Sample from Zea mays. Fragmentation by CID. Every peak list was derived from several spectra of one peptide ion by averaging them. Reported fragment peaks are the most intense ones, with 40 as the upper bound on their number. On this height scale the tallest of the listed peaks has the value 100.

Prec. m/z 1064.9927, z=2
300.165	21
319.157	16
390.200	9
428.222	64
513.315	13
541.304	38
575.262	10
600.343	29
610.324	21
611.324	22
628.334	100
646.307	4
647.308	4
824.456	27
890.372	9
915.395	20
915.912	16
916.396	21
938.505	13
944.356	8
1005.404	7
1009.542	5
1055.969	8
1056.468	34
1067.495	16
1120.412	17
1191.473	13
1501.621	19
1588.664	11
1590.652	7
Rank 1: IWQLSPVNADDDEAANAN(deam)GK
Reliability: firm, 98%
Elemental formula: C90H137N25O35 | Monoisotopic mass: 2127.9709 Da | Intensity explained: 91% | Backbone bonds with an ion: 13 of 19
Peaks accounted for:
b5+ 628.334
b3+ 428.222
b4+ 541.304
prec-NH3++ 1056.468
a5+ 600.343
b7+ 824.456
b5-NH3+ 611.324
b2+ 300.165
b5-H2O+ 610.324
y18++ 915.395
y15+ 1501.621
y11+ 1120.412
y18++ 13C 915.912
y3+ 319.157
a4+ 513.315
y12+ 1191.473
b8+ 938.505
y16+ 1588.664
y6+ 575.262
y4+ 390.200
y9+ 890.372
prec-H2O++ 1055.969
y10+ 1005.404
b9+ 1009.542
y7+ 646.307